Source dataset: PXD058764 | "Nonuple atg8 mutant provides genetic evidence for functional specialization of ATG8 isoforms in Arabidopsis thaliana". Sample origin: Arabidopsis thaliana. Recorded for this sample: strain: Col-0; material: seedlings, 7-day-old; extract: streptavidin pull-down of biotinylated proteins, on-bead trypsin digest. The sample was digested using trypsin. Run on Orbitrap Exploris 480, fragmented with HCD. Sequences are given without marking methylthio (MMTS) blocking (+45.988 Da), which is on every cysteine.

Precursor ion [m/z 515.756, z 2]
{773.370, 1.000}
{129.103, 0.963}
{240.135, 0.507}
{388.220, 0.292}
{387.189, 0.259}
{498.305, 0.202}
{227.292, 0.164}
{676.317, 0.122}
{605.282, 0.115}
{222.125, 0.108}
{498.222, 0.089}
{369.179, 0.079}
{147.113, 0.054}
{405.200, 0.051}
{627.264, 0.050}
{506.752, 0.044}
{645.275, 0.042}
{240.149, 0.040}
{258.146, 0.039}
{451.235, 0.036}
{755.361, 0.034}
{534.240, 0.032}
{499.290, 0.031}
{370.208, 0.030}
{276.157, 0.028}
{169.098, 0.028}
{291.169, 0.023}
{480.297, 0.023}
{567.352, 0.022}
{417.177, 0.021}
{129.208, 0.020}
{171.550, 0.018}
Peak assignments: {"y1 +K": 147.113, "y2 +E": 276.157, "y3 +E": 405.200, "y4 +E": 534.240, "y5 +A": 605.282, "y6 +A": 676.317, "y7 +P": 773.370, "y7(2+)": 387.189, "y8(2+) +K": 451.235, "b2 +EK": 258.146, "b7": 755.361, "y1-18": 129.103, "b2-18": 240.135, "b7-18(2+)": 369.179, "precursor-18(2+)": 506.752, "internal PA": 169.098, "internal PAAEE": 498.222, "internal PAAEEE": 627.264}
First choice: EKPAAEEEK
Certainty: 99%
Modified residues: none | Share of listed intensity explained: 77% | Bonds covered: 8 of 8 | Measured neutral mass: 1029.497 Da | Residues the ladder does not order: none